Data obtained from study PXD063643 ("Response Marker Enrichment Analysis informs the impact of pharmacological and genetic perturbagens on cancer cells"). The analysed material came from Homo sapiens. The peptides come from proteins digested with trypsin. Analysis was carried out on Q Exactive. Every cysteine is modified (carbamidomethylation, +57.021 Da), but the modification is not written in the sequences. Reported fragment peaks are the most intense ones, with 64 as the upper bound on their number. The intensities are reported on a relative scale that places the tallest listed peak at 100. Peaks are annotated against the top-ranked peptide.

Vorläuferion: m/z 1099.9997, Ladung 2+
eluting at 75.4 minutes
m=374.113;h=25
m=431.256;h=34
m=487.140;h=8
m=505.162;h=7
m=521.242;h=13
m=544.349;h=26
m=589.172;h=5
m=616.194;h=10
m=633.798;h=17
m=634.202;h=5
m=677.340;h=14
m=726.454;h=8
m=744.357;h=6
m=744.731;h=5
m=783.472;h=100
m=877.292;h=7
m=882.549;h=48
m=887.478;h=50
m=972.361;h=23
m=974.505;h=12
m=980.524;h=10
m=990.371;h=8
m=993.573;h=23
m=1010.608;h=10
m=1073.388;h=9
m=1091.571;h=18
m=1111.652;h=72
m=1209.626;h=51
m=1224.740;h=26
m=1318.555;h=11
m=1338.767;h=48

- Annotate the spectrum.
  y4 at 431.256, y5 at 544.349, y9 at 980.524, y11 at 1209.626, b3 at 374.113, b4 at 505.162, b5 at 634.202, b7 at 877.292, b8 at 990.371, b11 at 1318.555, y7-H3PO4 at 726.454, y8-H3PO4 at 783.472, y9-H3PO4 at 882.549, y10-H3PO4 at 1010.608, y10-NH3 at 1091.571, y11-H3PO4 at 1111.652, y12-H3PO4 at 1224.740, y13-H3PO4 at 1338.767, b4-H2O at 487.140, b5-H2O at 616.194, b8-H2O at 972.361, b9-H2O at 1073.388

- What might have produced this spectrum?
  EDEMEENLTQVGS[Phospho]ILGNLK
Certainty: 99%